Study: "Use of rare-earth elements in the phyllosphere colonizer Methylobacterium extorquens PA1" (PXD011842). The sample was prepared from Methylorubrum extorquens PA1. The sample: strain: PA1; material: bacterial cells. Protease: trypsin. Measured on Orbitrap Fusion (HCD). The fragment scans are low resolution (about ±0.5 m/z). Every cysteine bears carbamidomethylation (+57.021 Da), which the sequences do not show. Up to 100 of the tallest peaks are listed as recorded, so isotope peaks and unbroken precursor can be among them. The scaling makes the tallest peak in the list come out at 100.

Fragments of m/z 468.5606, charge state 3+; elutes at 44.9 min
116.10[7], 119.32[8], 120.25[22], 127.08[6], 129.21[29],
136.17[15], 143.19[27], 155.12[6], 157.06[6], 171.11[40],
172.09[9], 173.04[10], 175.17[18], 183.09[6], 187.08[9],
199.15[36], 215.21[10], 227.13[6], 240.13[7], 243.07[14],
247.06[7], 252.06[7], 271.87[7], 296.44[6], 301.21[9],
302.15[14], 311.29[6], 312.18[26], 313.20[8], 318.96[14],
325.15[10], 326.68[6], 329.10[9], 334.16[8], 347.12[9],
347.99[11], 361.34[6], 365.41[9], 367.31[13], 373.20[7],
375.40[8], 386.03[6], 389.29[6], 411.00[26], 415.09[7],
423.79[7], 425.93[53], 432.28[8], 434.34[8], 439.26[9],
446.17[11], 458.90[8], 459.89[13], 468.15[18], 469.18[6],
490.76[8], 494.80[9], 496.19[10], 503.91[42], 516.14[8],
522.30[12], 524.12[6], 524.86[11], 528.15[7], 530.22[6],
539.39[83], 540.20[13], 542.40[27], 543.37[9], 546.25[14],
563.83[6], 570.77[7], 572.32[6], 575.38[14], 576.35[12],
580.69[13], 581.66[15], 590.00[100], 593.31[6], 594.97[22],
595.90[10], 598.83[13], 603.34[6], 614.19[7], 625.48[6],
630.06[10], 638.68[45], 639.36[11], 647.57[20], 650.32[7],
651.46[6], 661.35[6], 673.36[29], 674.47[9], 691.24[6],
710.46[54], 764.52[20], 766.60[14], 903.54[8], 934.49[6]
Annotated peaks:
- 425.93: y12^3+
- 638.68: y12^2+
- 673.36: y5
- 129.21: b2
- 542.40: y4
- 312.18: y2
- 120.25: F immonium
- 175.17: y1
- 581.66: y11^2+
- 243.07: b3
- 524.86: y10^2+
- 215.21: a3
- 496.19: y9^2+
- 674.47: y5 M+1
- 543.37: y4 M+1
- 439.26: y7^2+
- 934.49: y8
Candidates, best first:
- AGNLGGGGFMMVHR	0.99
Modifications: none
Calculated mass: 1402.6598 Da
Mass error: +0.1 ppm
Intensity explained: 24%
Backbone bonds with an ion: 10 of 13
Measured neutral mass: 1402.660 Da
Order not shown by the fragments: A1-G2, G8-F9, M11-V12